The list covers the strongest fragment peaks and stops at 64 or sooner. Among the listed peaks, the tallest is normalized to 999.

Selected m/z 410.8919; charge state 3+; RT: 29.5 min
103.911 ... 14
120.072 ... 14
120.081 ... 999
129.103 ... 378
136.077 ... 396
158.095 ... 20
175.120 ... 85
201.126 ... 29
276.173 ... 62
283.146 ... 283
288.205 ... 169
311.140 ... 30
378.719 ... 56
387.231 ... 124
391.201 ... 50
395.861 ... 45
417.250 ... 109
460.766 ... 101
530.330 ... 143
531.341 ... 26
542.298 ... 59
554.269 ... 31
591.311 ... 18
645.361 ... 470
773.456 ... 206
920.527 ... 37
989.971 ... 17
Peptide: FYFKDIEIR (0.99)
Molecular formula: C60H87N13O15; Calculated mass: 1229.6445 Da; Mass error: +7.6 ppm; Bonds covered: 8 of 8; Precursor neutral mass: 1229.654 Da; Order not shown by the fragments: none
Labelled peaks: Imm-F 120.081 | Imm-Y 136.077 | y1-NH3 158.095 | y1 175.120 | FK internal 276.173 | a2 283.146 | y2 288.205 | b2 311.140 | y6-NH3++ 378.719 | y6++ 387.231 | FKD internal 391.201 | y3 417.250 | y7++ 460.766 | y4 530.330 | y8++ 542.298 | y5 645.361 | y6 773.456 | y7 920.527

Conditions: Sample source (organism): Desulfofundulus sp. TPOSR. Experimental condition: strain: TPOSR (DSM 110707); genome: GCF_011393055.1; material: cells; treatment: methanol (20 mM) as electron donor; time: mid-exponential phase. The protein sample was treated with trypsin for digestion. Run on Orbitrap Exploris 480, fragmented with HCD.